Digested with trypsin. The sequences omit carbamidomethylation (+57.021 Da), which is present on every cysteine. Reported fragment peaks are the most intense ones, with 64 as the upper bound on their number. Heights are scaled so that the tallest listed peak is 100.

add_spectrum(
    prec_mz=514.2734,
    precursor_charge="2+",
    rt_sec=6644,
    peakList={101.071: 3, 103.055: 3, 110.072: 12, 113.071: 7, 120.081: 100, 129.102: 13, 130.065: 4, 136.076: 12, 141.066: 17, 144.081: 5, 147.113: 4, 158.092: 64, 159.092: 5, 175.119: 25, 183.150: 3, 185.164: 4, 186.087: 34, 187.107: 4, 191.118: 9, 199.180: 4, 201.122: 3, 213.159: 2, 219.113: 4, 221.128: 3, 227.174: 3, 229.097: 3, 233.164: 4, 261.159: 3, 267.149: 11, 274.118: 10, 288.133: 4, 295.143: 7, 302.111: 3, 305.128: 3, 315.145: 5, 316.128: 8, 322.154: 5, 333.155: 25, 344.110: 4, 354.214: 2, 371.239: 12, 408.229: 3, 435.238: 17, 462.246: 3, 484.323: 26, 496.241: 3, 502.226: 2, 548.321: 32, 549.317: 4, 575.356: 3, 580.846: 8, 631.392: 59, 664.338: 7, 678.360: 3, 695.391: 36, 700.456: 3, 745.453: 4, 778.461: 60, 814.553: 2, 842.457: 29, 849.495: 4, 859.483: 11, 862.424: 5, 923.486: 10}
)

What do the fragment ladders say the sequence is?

Converting the precursor at m/z 514.2734 (2+) to neutral mass gives 1026.532 Da.

y ladder from the C-terminus, baseline water + proton = 19.018:
y1 175.119: +156.101 = R
y2 322.154: +147.035 = M(+15.99)
y3 435.238: +113.084 = L/I
y4 548.321: +113.083 = L/I
y5 695.391: +147.070 = F
y6 842.457: +147.066 = F
From: last y ion; to: whole peptide (MH+); difference: 185.08 = tentatively A + N, or G + Q, order unknown

Stepping through the b ions from the N-terminus, beginning from a proton (1.007):
b2 186.087: +185.080 = tentatively A + N, or G + Q, order unknown
b3 333.155: +147.068 = F

Sequence with mass gaps: [185.080 Da]FFLLM(ox)R. L = Leu or Ile.

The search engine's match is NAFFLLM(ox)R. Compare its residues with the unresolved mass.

185.080: NA, 185.080 by calculation
The whole peptide comes to 1026.532 Da, against 1026.532 measured.

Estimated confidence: 99%
Assigned peaks: 120.081 (immonium F); 158.092 (a2); 175.119 (y1); 186.087 (b2); 191.118 (int. AF-CO); 199.180 (int. LL-CO); 219.113 (int. AF); 227.174 (int. LL); 233.164 (int. FL-CO); 261.159 (int. FL); 267.149 (int. FF-CO); 295.143 (int. FF); 305.128 (y2-NH3); 315.145 (b3-H2O); 316.128 (b3-NH3); 322.154 (y2); 333.155 (b3); 371.239 (y3-CH4SO); 408.229 (int. FFL); 435.238 (y3); 484.323 (y4-CH4SO); 548.321 (y4); 631.392 (y5-CH4SO); 678.360 (y5-NH3); 695.391 (y5); 778.461 (y6-CH4SO); 842.457 (y6); 849.495 (y7-CH4SO)